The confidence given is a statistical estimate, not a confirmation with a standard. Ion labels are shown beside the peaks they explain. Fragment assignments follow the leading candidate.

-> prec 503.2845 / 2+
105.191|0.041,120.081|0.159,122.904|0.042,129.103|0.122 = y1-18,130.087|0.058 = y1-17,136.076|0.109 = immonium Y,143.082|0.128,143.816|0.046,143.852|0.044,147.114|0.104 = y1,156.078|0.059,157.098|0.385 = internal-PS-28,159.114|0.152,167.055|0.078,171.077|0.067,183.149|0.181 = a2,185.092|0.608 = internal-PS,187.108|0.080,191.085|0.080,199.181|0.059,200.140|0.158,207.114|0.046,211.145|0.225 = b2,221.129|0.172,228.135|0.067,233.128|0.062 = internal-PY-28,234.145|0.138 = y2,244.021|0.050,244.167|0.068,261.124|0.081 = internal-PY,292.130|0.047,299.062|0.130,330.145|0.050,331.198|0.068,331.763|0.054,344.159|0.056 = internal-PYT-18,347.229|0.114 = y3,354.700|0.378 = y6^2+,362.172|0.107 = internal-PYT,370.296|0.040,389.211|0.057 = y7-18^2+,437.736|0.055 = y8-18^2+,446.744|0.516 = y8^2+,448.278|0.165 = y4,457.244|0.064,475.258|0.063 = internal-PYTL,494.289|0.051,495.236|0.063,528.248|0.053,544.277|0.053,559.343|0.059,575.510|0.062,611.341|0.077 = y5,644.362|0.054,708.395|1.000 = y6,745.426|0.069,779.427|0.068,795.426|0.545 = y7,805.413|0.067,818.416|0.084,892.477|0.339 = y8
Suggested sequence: IPSPYTLSK
Match probability: 99%
Molecular formula: C47H76N10O14; Calculated mass: 1004.5542 Da; Intensity explained: 67%; Bond coverage: 8 of 8; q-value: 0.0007; Observed mass: 1004.554 Da; Order taken from the database: none

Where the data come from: In terms of species, the sample is from Homo sapiens. Sample conditions: strain: MKN-74; material: cells; health: stomach cancer; fraction: fraction 7. Proteins were digested with trypsin. Acquired on Q Exactive with HCD.